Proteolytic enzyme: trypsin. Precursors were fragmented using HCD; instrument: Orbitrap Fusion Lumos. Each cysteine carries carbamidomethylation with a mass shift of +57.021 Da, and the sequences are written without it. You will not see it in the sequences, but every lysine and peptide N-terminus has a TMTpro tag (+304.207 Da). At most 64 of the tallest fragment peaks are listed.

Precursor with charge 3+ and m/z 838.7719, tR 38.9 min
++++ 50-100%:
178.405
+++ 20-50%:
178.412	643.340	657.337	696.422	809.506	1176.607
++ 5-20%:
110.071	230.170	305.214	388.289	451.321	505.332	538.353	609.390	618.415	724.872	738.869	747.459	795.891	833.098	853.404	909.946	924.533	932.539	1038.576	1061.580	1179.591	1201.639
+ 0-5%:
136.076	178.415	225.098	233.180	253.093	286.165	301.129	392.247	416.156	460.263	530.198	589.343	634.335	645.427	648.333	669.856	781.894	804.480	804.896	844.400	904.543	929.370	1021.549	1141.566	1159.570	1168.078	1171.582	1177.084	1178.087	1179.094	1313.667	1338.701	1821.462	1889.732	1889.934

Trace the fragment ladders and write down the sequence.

For precursor m/z 838.7719 and charge 3+: neutral mass 2513.294 Da.

y ladder as read from the C-terminus, with water plus a proton (19.018) as the base:
y1 451.321: +432.303 = K(+304.21)
y2 538.353: +87.032 = S
y3 609.390: +71.037 = A
y4 696.422: +87.032 = S
y5 809.506: +113.084 = L/I
y6 924.533: +115.027 = tentatively D
y7 1038.576: +114.043 = N
y8 1201.639: +163.063 = Y
y9 1338.701: +137.062 = H
End of the y ladder to MH+: 1175.60 = a stretch that the mass alone does not identify

b ions read from the N-terminal end; the starting point is a proton (1.007):
b1 392.247: +391.240 = S with the terminal +304.21
b2 505.332: +113.085 = L/I
b3 618.415: +113.083 = L/I
b4 747.459: +129.044 = E
b5 804.480: +57.021 = G
b6 932.539: +128.059 = Q
b7 1061.580: +129.041 = E
b8 1176.607: +115.027 = D
b9 1313.667: +137.060 = H

These singly charged ions give only part of the sequence: SLLEGQEDHYN<115.027>LSASK. Mass does not tell L from I, so L stands for either.

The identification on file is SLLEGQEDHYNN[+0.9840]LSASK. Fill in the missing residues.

Gap 115.027 -> N[+0.9840] (115.027)
Its calculated mass is 2513.289 Da, and the precursor gives 2513.294.

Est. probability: 99%
Ion assignments:
| m/z | ion |
|---|---|
| 110.071 | H immonium |
| 136.076 | Y immonium |
| 225.098 | internal DH-CO |
| 253.093 | internal DH |
| 301.129 | internal HY |
| 305.214 | tag ion |
| 392.247 | b(1) |
| 416.156 | internal DHY |
| 451.321 | y(1) |
| 505.332 | b(2) |
| 530.198 | internal DHYN |
| 538.353 | y(2) |
| 609.390 | y(3) |
| 618.415 | b(3) |
| 648.333 | b(9)-H2O²⁺ |
| 657.337 | b(9)²⁺ |
| 669.856 | y(9)²⁺ |
| 696.422 | y(4) |
| 738.869 | b(10)²⁺ |
| 747.459 | b(4) |
| 795.891 | b(11)²⁺ |
| 804.480 | b(5) |
| 809.506 | y(5) |
| 833.098 | prec-NH3³⁺ |
| 844.400 | b(12)-H2O²⁺ |
| 853.404 | b(12)²⁺ |
| 904.543 | a(6) |
| 909.946 | b(13)²⁺ |
| 924.533 | y(6) |
| 932.539 | b(6) |
| 1021.549 | y(7)-NH3 |
| 1038.576 | y(7) |
| 1061.580 | b(7) |
| 1176.607 | b(8) |
| 1201.639 | y(8) |
| 1313.667 | b(9) |
| 1338.701 | y(9) |